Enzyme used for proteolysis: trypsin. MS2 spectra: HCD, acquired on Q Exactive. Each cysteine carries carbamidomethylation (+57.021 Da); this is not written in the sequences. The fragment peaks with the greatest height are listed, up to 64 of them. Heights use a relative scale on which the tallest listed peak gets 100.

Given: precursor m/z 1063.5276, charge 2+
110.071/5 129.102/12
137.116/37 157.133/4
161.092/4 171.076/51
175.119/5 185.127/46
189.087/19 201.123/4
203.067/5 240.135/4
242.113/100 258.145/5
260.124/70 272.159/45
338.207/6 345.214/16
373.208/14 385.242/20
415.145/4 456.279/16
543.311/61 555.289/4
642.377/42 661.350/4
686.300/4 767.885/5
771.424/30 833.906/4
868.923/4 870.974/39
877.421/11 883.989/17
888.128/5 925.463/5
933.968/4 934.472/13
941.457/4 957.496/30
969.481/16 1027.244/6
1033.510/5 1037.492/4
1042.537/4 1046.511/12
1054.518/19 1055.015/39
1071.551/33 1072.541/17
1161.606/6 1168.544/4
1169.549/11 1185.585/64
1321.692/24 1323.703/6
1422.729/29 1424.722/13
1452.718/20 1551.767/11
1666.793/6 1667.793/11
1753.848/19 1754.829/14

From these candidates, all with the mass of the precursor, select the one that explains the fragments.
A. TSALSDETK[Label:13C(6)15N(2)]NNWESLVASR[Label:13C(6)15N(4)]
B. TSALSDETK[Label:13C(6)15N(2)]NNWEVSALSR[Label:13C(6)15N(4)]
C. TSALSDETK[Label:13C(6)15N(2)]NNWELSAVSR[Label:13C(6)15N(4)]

Chosen: B (TSALSDETK[Label:13C(6)15N(2)]NNWEVSALSR[Label:13C(6)15N(4)]). Match counts for b and y ions: 22 for A, 25 for B and 22 for C.

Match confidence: high
Matched peaks: a2 at 161.09; b2-18 at 171.08; y1 at 185.13; b2 at 189.09; int(LS) at 201.12; int(SD) at 203.07; int(VSA-18) at 240.14; b3-18 at 242.11; int(VSA) at 258.15; b3 at 260.12; y2 at 272.16; a4 at 345.21; b4 at 373.21; y3 at 385.24; y4 at 456.28; y5 at 543.31; y6 at 642.38; y11(2+) at 661.35; b7-18 at 686.30; y13-17(2+) at 767.89; y7 at 771.42; y14(2+) at 833.91; y15-17(2+) at 868.92; y15(2+) at 877.42; y16-17(2+) at 925.46; y16(2+) at 933.97; b9 at 941.46; y8 at 957.50; y17(2+) at 969.48; b10-18 at 1037.49; prec-18(2+) at 1054.52; prec-17(2+) at 1055.02; y9 at 1071.55; y10-17 at 1168.54; b11 at 1169.55; y10 at 1185.59; y11 at 1321.69; y12 at 1422.73; y13 at 1551.77; y14 at 1666.79; y14 M+1 at 1667.79; y15 at 1753.85